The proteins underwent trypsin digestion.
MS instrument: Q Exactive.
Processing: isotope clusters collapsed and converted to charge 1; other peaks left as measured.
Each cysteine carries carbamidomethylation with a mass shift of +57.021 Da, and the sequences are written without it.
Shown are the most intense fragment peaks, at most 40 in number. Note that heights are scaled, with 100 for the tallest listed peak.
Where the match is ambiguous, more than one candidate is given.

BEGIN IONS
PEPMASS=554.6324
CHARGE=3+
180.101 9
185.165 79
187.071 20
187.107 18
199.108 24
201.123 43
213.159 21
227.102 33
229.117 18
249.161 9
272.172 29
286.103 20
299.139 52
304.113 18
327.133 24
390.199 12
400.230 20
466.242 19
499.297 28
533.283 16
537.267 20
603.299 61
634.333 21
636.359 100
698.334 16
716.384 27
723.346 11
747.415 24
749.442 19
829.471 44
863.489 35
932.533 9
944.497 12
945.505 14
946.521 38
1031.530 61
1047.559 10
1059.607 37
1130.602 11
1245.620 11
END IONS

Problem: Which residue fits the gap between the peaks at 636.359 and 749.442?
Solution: The residue mass of leucine or isoleucine (L/I) is 113.084, which matches the gap of 113.083.

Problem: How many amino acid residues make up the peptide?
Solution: Residues: 13.

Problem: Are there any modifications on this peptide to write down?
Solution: Yes, the peptide is modified: oxidation on M6.

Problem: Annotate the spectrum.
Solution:
272.172  y2
400.230  y3
499.297  y4
636.359  y5
749.442  y6
863.489  y7
213.159  b2
946.521  y8-CH4SO
1059.607  y9-CH4SO
185.165  a2

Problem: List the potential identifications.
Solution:
1) IVYYLM[Oxidation]NIHVQPR	0.99

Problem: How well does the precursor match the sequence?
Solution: m/z (calc) = 554.6326; error = -0.3 ppm.

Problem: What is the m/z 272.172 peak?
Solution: m/z 272.172, ion y2, the last 2 residues (PR), charge 1+.

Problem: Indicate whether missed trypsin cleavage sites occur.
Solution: Missed cleavages: none.

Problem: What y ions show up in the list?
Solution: y2, y3, y4, y5, y6 and y7.